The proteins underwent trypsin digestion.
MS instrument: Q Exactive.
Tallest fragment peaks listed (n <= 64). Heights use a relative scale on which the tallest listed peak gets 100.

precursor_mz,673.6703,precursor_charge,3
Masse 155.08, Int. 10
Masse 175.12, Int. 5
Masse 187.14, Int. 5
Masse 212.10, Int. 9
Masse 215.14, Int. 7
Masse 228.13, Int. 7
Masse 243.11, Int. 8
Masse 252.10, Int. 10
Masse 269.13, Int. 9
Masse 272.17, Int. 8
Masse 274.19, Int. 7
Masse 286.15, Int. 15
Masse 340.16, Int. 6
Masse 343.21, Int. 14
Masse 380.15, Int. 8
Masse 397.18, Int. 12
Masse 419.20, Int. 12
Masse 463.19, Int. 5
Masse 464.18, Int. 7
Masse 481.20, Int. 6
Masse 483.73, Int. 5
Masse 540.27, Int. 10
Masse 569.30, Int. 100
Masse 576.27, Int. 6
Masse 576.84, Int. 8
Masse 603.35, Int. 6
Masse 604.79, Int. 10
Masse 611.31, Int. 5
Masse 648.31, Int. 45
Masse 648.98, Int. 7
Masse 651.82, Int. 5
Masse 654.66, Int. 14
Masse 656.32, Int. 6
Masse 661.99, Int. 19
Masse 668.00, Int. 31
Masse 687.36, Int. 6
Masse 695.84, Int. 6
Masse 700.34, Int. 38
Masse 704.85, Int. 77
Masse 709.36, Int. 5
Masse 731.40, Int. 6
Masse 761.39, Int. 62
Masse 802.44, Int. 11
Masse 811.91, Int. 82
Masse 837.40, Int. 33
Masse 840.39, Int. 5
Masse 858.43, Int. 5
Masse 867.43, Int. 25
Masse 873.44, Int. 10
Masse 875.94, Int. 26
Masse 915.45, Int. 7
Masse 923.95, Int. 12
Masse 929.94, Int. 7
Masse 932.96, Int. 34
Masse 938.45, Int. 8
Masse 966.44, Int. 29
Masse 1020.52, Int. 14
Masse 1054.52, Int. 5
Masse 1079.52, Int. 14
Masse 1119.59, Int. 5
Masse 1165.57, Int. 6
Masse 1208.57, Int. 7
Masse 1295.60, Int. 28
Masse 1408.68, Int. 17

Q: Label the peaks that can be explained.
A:
569.30: y5
811.91: y14^2
704.85: y12^2
761.39: y13^2
648.31: y11^2
700.34: y6
932.96: y16^2
837.40: y7
668.00: prec-17^3
966.44: y8
1295.60: y11
875.94: y15^2
867.43: y15-17^2
1408.68: y12
654.66: y17^3
343.21: y3
1079.52: y9
923.95: y16-18^2
419.20: y7^2
397.18: b4
540.27: y9^2
155.08: b2
252.10: b3-17
604.79: y10^2
269.13: b3
212.10: internal-PN
272.17: y2
243.11: internal-NQ
380.15: b4-17
1208.57: y10
215.14: internal-TI
1165.57: b11-17
695.84: y12-18^2
340.16: internal-PNQ
481.20: b5-17
187.14: internal-TI-28
175.12: y1
651.82: b12-17^2
611.31: b6
483.73: y8^2

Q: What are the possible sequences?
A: GPNQTILSEIEHMPEAPR
Certainty: 0.99
Could also be: nothing close